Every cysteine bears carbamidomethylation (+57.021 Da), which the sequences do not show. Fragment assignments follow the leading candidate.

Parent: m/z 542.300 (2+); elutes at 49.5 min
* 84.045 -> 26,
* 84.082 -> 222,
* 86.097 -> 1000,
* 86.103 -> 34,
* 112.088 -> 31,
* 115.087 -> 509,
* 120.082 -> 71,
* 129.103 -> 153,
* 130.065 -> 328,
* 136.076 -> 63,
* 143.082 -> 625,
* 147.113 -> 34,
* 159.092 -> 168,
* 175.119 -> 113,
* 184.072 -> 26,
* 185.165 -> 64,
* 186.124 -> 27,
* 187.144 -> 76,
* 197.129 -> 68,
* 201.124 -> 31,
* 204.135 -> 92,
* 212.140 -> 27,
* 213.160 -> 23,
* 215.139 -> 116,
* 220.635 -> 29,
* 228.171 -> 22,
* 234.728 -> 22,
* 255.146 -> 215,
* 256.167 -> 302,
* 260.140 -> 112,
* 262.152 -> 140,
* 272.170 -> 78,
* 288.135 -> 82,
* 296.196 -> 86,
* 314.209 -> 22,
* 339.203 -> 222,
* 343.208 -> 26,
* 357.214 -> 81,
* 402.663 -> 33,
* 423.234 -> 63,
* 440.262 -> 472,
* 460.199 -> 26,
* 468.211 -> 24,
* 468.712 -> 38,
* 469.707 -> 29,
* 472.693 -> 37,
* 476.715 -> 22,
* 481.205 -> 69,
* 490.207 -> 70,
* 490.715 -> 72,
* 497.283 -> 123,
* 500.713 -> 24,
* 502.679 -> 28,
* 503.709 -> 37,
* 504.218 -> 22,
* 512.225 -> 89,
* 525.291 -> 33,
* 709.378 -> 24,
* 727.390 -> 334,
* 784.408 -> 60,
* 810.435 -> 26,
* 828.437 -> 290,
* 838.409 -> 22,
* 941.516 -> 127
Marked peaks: [(86.097, "imm(L/I)"), (112.088, "imm(R-NH3)"), (115.087, "a1"), (143.082, "b1"), (159.092, "imm(W)"), (175.119, "y1"), (187.144, "internal-IT-CO"), (197.129, "internal-IT-H2O"), (215.139, "internal-IT"), (220.635, "y4++"), (228.171, "a2"), (255.146, "y2-NH3"), (256.167, "b2"), (260.140, "internal-TW-CO"), (262.152, "y5-H2O++"), (272.170, "y2"), (288.135, "internal-TW"), (339.203, "b3-H2O"), (343.208, "y3"), (357.214, "b3"), (423.234, "y4-NH3"), (440.262, "y4"), (709.378, "y6-H2O"), (727.390, "y6"), (828.437, "y7"), (941.516, "y8")]
Rank 1: (carb)-VITWTPAPR
Conf.: confident, 99%
Monoisotopic mass: 1082.5873 Da
Explained intensity: 70%
Bond coverage: 7 of 8
Protein: Fibronectin (FN1, P02751)
Location: 1104-1112
Organism: Homo sapiens
Order not shown by the fragments: W4-T5

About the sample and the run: The sample is from Homo sapiens. The sample: material: lung tissue; clinical group: lung squamous cell carcinoma tumor; method: label-free LC-MS/MS, Q Exactive, basic reversed-phase fractionation; fraction: bRPLC fraction 01. For these spectra the fragmentation method was HCD.